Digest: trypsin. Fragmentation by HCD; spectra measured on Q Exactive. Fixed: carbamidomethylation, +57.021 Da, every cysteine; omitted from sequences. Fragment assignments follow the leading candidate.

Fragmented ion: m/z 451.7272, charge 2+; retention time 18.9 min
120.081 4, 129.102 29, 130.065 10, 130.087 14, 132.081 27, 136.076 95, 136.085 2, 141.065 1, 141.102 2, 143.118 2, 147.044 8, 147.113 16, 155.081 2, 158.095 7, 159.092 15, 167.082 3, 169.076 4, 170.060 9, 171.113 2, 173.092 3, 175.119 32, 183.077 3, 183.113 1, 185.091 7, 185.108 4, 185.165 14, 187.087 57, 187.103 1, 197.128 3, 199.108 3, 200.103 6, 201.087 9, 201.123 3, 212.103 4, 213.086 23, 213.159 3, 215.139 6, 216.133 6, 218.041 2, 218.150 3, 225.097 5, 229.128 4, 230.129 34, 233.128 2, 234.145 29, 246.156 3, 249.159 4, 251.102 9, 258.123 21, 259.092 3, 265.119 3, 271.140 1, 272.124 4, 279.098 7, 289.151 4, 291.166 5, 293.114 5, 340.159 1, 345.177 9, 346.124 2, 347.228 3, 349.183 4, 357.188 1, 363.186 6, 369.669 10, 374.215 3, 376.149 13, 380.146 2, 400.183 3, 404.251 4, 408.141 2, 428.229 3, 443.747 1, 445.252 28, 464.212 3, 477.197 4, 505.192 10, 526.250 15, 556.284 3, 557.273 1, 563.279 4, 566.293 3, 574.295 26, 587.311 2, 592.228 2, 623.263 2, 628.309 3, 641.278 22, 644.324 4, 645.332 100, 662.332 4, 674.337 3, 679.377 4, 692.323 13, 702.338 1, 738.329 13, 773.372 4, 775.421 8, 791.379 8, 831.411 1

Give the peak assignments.
m/z 159.092: imm. W
m/z 175.119: y1
m/z 229.128: y2-NH3
m/z 230.129: a2
m/z 246.156: y2
m/z 258.123: b2
m/z 271.140: internal-AQA
m/z 272.124: internal-AEA
m/z 357.188: y3-NH3
m/z 374.215: y3
m/z 400.183: internal-AEAQ
m/z 428.229: y4-NH3
m/z 445.252: y4
m/z 556.284: y5-H2O
m/z 557.273: y5-NH3
m/z 574.295: y5
m/z 628.309: y6-NH3
m/z 645.332: y6
m/z 831.411: y7

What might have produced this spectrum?
AWAEAQAR (prob. 0.99)
Another precursor seems to contribute: YPDYESK, charge 2, m/z 451.20; its peaks: y1 147.113, y2 234.145, y3 363.186, b3 376.149, y4 526.250, y5 641.278, y6 738.329